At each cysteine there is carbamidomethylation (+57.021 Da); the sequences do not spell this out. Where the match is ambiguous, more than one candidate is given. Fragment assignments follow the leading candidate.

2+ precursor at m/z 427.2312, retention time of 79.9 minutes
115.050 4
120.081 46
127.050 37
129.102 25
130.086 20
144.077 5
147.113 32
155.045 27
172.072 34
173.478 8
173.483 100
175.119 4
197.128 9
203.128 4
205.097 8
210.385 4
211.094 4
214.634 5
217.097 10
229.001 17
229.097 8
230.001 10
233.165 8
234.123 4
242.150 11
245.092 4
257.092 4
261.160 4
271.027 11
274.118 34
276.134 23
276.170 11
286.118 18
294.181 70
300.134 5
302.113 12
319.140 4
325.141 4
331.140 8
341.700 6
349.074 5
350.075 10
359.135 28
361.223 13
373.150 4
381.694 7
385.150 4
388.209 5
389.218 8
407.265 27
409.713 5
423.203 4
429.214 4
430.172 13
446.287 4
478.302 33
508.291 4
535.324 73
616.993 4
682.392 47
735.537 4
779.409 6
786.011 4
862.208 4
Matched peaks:
m/z 120.081: imm. F
m/z 129.102: y1-H2O
m/z 130.086: y1-NH3
m/z 144.077: a2
m/z 147.113: y1
m/z 155.045: b2-NH3
m/z 172.072: b2
m/z 205.097: int. FG
m/z 233.165: int. LF-CO
m/z 242.150: int. GAL
m/z 261.160: int. LF
m/z 276.134: int. FGA
m/z 276.170: y2-H2O
m/z 294.181: y2
m/z 302.113: b3-NH3
m/z 319.140: b3
m/z 341.700: y6^2
m/z 359.135: b4-NH3
m/z 389.218: int. FGAL
m/z 407.265: y3
m/z 430.172: b5-NH3
m/z 478.302: y4
m/z 535.324: y5
m/z 682.392: y6
m/z 779.409: y7-NH3
Potential peptides:
1. GNFGALFK (99%)
Calculated monoisotopic mass: 852.4494 Da
Cleavages seen: 6 of 7
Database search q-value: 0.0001
Order taken from the database: G1-N2

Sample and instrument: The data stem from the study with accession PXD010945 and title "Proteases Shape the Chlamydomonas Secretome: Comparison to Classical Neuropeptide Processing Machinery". Sample organism: Chlamydomonas reinhardtii. Conditions of this sample: material: soluble secretome of mating gametes; extract: SDS-PAGE gel slice, tryptic digest. Enzyme used for proteolysis: trypsin. Acquired on Orbitrap Fusion with HCD.